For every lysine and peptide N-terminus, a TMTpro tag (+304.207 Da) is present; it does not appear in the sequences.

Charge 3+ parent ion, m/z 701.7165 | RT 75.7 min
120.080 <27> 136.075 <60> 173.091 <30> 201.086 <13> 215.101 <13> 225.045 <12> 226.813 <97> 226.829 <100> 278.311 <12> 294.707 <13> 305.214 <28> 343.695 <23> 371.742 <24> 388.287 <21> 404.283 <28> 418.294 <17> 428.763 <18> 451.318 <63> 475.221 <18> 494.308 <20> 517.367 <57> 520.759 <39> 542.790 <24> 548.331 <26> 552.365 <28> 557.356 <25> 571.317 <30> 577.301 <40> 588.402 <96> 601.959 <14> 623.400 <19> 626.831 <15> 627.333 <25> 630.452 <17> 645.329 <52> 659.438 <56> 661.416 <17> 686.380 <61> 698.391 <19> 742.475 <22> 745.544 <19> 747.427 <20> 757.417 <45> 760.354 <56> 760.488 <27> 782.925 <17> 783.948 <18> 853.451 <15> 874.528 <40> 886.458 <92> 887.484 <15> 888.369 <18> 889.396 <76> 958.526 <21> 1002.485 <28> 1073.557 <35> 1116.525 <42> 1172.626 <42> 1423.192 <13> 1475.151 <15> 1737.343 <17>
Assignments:
475.221	y(4)
645.329	y(6)
760.354	y(7)
889.396	y(8)
1002.485	y(9)
1116.525	y(10)
404.283	b(1)
517.367	b(2)
588.402	b(3)
659.438	b(4)
760.488	b(5)
874.528	b(6)
742.475	b(5)-H2O
305.214	whole tag
Top hit: VIAATNLNLEDAVENGR
Confidence: 0.70
Runners-up: VIAATNLNLDEAVENGR, 0.25
More than one peptide fits the precursor and some of the fragments.

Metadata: Digestion was done with trypsin. The instrument in this experiment was Orbitrap Fusion Lumos.